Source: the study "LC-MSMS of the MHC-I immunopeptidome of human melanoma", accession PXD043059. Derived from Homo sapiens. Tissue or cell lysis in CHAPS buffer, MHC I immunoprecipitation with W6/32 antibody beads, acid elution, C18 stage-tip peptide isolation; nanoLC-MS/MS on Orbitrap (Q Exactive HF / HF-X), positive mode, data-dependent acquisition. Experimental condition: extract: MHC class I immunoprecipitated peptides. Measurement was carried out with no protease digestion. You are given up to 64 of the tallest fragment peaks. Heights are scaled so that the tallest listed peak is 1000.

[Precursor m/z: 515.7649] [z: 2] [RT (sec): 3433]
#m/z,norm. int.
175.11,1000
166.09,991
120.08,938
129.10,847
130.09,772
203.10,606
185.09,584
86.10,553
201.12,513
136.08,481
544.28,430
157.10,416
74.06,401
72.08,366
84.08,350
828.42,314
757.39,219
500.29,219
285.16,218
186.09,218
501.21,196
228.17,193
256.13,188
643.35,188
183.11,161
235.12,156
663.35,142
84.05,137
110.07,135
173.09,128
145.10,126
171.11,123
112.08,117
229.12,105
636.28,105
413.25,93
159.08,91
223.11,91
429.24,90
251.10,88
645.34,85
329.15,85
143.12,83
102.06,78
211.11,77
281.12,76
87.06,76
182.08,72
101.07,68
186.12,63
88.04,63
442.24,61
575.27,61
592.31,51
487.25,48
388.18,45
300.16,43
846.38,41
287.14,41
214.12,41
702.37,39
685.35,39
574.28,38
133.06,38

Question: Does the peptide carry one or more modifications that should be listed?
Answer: Nope.

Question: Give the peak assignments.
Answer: a2 = 175.11, y1 = 166.09, imm. F = 120.08, b2 = 203.10, b2-H2O = 185.09, imm. Y = 136.08, y4 = 544.28, a1 = 74.06, imm. V = 72.08, imm. K-NH3 = 84.08, y7 = 828.42, y6 = 757.39, internal-ANV = 285.16, internal-AN = 186.09, internal-VK = 228.17, b3-H2O = 256.13, y5 = 643.35, internal-TA = 173.09, internal-TA-CO = 145.10, internal-ANVK = 413.25, internal-SY-CO = 223.11, internal-NVKS = 429.24, internal-SY = 251.10, y2 = 329.15, imm. N = 87.06, internal-NV-CO = 186.12, b5 = 487.25, b4 = 388.18, internal-TAN = 287.14, internal-NV = 214.12, b7 = 702.37, b7-NH3 = 685.35

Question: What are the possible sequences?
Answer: TTANVKSYF
Probability: 99%

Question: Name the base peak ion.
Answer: m/z 175.11 is labelled a2, which refers to the first 2 residues (TT), charge 1+, minus CO.

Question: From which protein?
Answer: Breast cancer type 2 susceptibility protein (BRCA2, P51587), residues 225 to 233.

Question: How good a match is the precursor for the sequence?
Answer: The calculated m/z comes out at 515.7638, for an error of +2.1 ppm.